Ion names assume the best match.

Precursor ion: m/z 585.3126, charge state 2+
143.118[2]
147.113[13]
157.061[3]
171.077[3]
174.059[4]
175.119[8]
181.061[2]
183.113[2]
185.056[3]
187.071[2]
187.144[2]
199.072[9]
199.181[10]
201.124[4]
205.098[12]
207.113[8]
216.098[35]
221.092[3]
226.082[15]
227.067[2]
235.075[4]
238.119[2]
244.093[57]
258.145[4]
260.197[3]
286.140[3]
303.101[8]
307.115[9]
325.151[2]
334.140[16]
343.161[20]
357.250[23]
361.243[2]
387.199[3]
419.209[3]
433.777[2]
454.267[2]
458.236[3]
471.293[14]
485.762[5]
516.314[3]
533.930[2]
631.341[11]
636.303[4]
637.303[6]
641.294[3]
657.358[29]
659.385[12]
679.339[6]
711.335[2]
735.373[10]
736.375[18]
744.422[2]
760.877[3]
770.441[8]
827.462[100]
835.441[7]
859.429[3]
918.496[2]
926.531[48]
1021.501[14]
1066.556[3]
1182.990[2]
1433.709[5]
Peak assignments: {"y1+": 147.113, "y2+": 260.197, "y3+": 357.250, "y4+": 471.293, "y6+": 657.358, "y7+": 770.441, "y8+": 827.462, "y9+": 926.531, "b2+": 244.093, "b3+": 343.161, "y4-NH3+": 454.267, "b2-H2O+": 226.082, "b2-NH3+": 227.067, "b3-H2O+": 325.151, "a2+": 216.098, "internal AD": 187.071, "internal EVG": 286.140}
Interpretation: NEVGLADNPLK
Posterior probability: 0.99
Alternative assignments: none found
Chemical formula: C50H84N14O18; Calculated monoisotopic mass: 1168.6088 Da; Error: +1.6 ppm; Matched intensity: 60%; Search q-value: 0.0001; From protein: DnaJ homolog subfamily C member 17 (Dnajc17, Q91WT4); Organism: Mus musculus; Neutral mass: 1168.611 Da

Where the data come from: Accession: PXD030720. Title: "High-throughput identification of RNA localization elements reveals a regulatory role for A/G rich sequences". Taxon: Mus musculus. Sample conditions: material: RNA pull-down eluate from differentiated neuronal cell lysate; extract: desthiobiotinylated RNA affinity purification. Protease used: trypsin. Instrument for these spectra: Q Exactive HF. The peak lists were processed by MaxQuant, which moves fragments of known charge to their 1+ m/z.